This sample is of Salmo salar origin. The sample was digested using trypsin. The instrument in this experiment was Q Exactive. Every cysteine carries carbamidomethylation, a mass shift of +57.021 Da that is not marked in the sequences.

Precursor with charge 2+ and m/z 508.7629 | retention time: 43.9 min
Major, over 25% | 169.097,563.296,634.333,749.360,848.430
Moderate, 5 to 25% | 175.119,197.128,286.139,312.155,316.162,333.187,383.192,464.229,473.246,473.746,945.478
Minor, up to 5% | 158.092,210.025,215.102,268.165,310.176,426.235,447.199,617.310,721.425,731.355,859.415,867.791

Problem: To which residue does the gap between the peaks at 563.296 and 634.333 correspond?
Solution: The interval measures 71.037 and matches alanine (A), residue mass 71.037.

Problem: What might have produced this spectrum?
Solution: APVDAVMTGR
Estimated confidence: near certain, 99%
Runners-up: none

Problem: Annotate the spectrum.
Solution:
ion	m/z
y7	749.360
y6	634.333
y8	848.430
b2	169.097
y5	563.296
y4	464.229
int(PVD)	312.155
b4	383.192
int(PV)	197.128
int(VDA)	286.139
y9	945.478
y1	175.119
y9++	473.246
y3-NH3	316.162
y3	333.187
y4-NH3	447.199
y1-NH3	158.092
b3	268.165
int(VD)	215.102
y7-H2O	731.355
y6-NH3	617.310